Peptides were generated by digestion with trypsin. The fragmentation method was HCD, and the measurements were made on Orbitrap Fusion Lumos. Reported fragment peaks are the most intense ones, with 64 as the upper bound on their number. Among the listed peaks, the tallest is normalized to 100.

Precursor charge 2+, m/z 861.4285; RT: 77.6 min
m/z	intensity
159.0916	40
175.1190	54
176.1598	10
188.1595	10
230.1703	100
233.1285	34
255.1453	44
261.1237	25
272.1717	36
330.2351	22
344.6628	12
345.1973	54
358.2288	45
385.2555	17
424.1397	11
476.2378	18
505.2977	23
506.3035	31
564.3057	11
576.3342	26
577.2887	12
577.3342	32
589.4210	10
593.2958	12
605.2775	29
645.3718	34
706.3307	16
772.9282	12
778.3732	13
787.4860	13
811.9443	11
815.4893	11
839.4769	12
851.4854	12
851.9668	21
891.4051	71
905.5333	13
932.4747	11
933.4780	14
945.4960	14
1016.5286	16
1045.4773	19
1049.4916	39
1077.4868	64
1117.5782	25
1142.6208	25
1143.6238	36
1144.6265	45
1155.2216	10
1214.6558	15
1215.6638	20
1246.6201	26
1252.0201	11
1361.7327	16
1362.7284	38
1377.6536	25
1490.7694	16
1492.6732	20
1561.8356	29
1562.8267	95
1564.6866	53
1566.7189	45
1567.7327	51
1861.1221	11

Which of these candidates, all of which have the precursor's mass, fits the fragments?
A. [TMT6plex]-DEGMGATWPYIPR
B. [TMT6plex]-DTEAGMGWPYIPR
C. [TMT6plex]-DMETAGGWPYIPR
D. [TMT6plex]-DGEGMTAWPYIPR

C = [TMT6plex]-DMETAGGWPYIPR. b and y ions matched: 9 for A, 8 for B, 15 for C and 8 for D.

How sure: 99%
Annotation: {"y1": 175.1190, "y2": 272.1717, "y3": 385.2555, "y5": 645.3718, "y8": 945.4960, "y9": 1016.5286, "y10": 1117.5782, "y11": 1246.6201, "y12": 1377.6536, "b1": 345.1973, "b2": 476.2378, "b3": 605.2775, "b4": 706.3307, "b7": 891.4051, "b8": 1077.4868, "y2-17": 255.1453, "a3": 577.2887, "a8": 1049.4916, "imm W": 159.0916, "cleaved tag": 230.1703}